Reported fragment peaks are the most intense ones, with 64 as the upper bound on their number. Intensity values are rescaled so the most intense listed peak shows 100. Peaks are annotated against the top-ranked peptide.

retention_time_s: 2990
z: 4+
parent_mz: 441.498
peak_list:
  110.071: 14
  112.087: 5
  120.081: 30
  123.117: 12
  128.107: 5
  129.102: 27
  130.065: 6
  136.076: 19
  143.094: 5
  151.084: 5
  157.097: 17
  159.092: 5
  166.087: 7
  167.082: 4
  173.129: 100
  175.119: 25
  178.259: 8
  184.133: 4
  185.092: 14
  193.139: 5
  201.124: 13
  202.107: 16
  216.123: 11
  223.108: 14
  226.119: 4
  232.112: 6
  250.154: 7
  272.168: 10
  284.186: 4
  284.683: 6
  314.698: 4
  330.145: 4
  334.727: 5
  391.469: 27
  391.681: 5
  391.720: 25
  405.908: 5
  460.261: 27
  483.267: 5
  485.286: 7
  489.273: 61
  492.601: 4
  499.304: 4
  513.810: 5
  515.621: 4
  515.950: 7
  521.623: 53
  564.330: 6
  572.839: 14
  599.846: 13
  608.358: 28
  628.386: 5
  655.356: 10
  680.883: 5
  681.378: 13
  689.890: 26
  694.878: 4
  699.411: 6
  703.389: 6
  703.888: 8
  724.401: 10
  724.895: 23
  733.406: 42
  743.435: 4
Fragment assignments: y1 +R = 175.119, y5 = 628.386, y5^2 = 314.698, y8^2 +NRV = 499.304, y9^2 +F = 572.839, y10^2 +A = 608.358, y10^3 = 405.908, y11^2 +Y = 689.890, y11^3 = 460.261, y12^2 +S = 733.406, y12^3 = 489.273, y13^3 +P = 521.623, y13^4 = 391.469, b2 +SI = 201.124, y9-17^2 = 564.330, y10-17^2 = 599.846, y11-18^2 = 680.883, y11-17^2 = 681.378, y12-18^2 = 724.401, y12-17^2 = 724.895, a2 = 173.129, internal PS-28 = 157.097, internal PS-18 = 167.082, internal PS = 185.092, Imm-R-17 = 112.087, Imm-F = 120.081, Imm-Y = 136.076, y13^4 13C = 391.720
Sequence: SIPSYAFNRVPSLRR (prob. 0.99)
Mods: none
Bonds covered: 8 of 14
Residues the ladder does not order: S1-I2, N8-V10, P11-R14

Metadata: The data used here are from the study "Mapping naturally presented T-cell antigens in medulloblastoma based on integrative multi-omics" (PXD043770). Species sampled: Homo sapiens. No protease was used to prepare these peptides. Mass spectrometer: Orbitrap Fusion Lumos. Fragmentation method: HCD.